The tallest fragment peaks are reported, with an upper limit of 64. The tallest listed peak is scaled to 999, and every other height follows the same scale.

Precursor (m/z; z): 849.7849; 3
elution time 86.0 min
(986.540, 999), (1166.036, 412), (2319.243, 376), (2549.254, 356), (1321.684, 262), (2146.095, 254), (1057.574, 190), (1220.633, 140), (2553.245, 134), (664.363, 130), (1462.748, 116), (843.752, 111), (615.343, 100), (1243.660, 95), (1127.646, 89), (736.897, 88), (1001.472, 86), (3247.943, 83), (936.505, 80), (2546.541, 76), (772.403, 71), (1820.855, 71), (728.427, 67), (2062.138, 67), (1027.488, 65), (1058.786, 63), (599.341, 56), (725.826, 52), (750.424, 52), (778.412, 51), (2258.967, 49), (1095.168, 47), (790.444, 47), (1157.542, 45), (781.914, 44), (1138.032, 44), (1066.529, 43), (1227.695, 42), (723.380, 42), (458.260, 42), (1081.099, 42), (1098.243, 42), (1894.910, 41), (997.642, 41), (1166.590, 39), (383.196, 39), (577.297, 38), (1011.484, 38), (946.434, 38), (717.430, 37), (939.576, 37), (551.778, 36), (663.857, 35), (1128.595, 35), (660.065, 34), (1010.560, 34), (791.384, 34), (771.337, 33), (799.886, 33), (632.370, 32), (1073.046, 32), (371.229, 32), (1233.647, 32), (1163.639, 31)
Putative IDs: no peptide assigned
Neutral mass: 2546.333 Da

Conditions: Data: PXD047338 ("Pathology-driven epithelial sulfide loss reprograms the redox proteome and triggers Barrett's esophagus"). This sample is of Homo sapiens origin. The sample: material: esophageal biopsy. The proteins had been digested by trypsin. Spectra were acquired on timsTOF Pro 2.